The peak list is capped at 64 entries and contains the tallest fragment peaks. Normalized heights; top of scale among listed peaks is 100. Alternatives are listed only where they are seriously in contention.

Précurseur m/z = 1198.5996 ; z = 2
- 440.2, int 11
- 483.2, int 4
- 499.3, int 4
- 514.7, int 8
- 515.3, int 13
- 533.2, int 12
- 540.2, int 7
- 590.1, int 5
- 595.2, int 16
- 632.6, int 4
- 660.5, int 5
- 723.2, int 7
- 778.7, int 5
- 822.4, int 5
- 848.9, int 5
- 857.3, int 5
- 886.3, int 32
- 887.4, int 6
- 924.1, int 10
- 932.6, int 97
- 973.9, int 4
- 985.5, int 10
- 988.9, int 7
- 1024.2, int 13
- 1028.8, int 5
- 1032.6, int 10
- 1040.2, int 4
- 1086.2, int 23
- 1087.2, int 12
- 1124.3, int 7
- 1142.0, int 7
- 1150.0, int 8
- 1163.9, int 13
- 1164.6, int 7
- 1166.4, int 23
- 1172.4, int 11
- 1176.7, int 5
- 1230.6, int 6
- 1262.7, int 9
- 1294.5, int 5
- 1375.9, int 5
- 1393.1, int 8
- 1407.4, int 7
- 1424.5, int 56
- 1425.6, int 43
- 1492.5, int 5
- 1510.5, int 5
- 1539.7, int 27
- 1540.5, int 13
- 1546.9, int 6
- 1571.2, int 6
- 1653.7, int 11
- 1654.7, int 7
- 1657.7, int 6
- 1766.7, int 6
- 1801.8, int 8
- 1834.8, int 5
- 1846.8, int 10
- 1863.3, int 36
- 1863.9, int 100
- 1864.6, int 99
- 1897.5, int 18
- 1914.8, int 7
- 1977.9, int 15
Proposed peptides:
1. FANSLPINDPLQTVYQLM[Dioxidation]SGR 85%
2. other 15%
Matched intensity: 52% | Bond coverage: 12 of 20 | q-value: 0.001 | Source protein: Protein transport protein Sec16A (SEC16A, O15027) | Precursor neutral mass: 2395.185 Da
Fragment annotation: b(5)-H2O = 515.3; b(5) = 533.2; y(5) = 595.2; y(6) = 723.2; b(8) = 857.3; y(7) = 886.3; y(7) isotope = 887.4; y(16)++ = 932.6; y(8) = 985.5; y(17)++ = 988.9; y(18)++ = 1032.6; b(11)-H2O = 1164.6; y(12) = 1424.5; y(12) isotope = 1425.6; y(13) = 1539.7; y(14) = 1653.7; y(14) isotope = 1654.7; y(15) = 1766.7; b(16) = 1801.8; y(16)-NH3 = 1846.8; y(16) = 1863.9; b(17) = 1914.8

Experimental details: The analysed material came from Homo sapiens. The sample: strain: MCF-7; material: cells; extract: immunoprecipitate, in-gel trypsin digest. The protease used was trypsin. The fragment scans are low resolution (about ±0.5 m/z).